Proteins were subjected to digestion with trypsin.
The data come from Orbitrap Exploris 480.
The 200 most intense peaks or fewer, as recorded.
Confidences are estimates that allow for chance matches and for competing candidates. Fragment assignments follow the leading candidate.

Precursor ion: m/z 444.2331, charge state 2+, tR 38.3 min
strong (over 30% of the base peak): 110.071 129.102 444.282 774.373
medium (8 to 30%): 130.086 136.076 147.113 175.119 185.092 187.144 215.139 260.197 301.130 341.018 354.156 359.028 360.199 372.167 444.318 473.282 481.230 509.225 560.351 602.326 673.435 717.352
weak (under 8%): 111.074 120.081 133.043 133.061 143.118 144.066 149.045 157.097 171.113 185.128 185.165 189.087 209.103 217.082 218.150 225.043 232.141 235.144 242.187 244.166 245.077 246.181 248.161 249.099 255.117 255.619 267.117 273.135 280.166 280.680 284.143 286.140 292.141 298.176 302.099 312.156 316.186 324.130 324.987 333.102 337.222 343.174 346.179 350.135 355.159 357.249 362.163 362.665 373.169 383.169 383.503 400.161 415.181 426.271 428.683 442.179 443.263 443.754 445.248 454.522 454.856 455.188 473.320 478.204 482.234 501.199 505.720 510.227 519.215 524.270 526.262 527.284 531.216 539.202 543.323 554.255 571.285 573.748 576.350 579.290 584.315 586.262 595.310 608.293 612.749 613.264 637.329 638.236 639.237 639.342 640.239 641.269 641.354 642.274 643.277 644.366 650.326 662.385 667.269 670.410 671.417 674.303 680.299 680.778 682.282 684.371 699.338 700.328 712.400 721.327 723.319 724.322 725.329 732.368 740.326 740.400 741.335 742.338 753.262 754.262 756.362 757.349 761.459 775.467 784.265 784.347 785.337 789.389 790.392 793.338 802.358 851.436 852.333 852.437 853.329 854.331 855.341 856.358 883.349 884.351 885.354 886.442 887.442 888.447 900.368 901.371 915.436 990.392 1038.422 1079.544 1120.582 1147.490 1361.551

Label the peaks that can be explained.
mz,ion
143.118,a2
171.113,b2
175.119,y1
232.141,y2
286.140,b3
302.099,internal GDE
343.174,y3-17
360.199,y3
415.181,b4
473.282,y4
584.315,y5-18
602.326,y5
699.338,y6-18
700.328,y6-17
717.352,y6
756.362,y7-18
757.349,y7-17
774.373,y7

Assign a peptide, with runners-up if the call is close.
IGDEIQGR (confidence 99%)

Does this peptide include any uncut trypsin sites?
Missed cleavages: none.

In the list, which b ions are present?
b2, b3 and b4.